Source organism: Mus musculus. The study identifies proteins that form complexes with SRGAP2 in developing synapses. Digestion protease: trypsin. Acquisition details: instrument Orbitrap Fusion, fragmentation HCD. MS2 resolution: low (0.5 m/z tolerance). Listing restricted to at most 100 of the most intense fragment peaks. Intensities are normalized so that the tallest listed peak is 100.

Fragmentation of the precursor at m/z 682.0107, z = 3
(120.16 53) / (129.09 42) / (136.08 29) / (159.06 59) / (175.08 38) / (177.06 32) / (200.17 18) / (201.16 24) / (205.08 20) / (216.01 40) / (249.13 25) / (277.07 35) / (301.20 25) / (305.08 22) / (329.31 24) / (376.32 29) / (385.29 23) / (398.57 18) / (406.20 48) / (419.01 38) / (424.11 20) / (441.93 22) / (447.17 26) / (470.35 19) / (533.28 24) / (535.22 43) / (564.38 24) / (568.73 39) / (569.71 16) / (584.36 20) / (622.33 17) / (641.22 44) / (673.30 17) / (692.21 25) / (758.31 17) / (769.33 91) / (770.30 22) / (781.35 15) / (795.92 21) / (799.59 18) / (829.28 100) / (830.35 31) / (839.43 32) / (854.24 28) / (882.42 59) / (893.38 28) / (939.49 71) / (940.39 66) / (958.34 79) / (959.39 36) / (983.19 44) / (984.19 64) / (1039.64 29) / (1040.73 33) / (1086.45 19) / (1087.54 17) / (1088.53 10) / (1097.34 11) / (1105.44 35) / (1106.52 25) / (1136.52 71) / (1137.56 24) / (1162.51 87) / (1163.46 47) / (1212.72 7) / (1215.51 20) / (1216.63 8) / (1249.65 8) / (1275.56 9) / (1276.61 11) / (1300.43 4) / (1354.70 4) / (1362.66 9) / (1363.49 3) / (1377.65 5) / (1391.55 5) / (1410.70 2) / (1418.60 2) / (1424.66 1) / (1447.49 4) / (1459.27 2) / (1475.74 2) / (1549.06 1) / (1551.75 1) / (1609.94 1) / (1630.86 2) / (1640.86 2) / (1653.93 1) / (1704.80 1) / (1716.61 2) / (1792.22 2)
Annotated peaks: 305.08 y3 +SAK, 406.20 y4 +T, 535.22 y5 +E, 829.28 y7 +FF, 958.34 y8 +E, 1105.44 y9 +F, 1162.51 y10 +G, 1275.56 y11 +L, 641.22 b6, 769.33 b7 +Q, 385.29 b7 2+, 882.42 b8 +L, 441.93 b8 2+, 939.49 b9 +G, 470.35 b9 2+, 1086.45 b10 +F, 1215.51 b11 +E, 1362.66 b12 +F, 129.09 y1-H2O, 200.17 y2-H2O, 201.16 y2-NH3, 673.30 b12-NH3 2+ or b12-H2O 2+, 758.31 y13-NH3 2+ or y13-H2O 2+, 120.16 imm F, 770.30 b7 M+1, 830.35 y7 M+1, 959.39 y8 M+1, 1106.52 y9 M+1, 1163.46 y10 M+1, 1216.63 b11 M+1, 1363.49 b12 M+1
Candidate peptides:
1) GQRLGEQLGFEFFETSAK, probability 0.99
Elemental formula: C92H138N24O29
Error: +2.0 ppm
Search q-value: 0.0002
From protein: Ras-related protein Rab-3C (Rab3c, P62823)
Protein positions: 158-175
Order not fixed by the main ion series: G1-E6, S16-K18